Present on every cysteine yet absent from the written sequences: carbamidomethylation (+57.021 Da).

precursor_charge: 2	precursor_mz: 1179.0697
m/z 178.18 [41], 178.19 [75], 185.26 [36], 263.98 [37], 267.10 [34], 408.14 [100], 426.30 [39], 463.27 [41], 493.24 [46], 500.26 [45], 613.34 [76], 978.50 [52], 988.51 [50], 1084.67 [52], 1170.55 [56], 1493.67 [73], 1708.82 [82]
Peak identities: b3 at 408.14 | y4 at 500.26 | y5 at 613.34 | y8 at 978.50 | precursor-NH3++ at 1170.55 | y12 at 1493.67 | y14 at 1708.82
Best match: YEDIKSKEEQELHDIHSTR
Estimated confidence: 90%
Modified residues: none | Formula: C100H157N29O37 | Bond coverage: 6 of 18 | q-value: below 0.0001 | Stretches of unproven order: Y1-D3, I4-K5, S6-K7, E8-E11, L12-D14, H16-R19

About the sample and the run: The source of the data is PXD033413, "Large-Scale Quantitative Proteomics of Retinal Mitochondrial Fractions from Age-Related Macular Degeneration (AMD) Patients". The sample was taken from Homo sapiens. The sample: material: retinal pigment epithelium, organelle-enriched fraction; clinical group: early AMD (Minnesota Grading System stage 2). Digestion enzyme: trypsin. What were the spectra measured on? Orbitrap Fusion Lumos.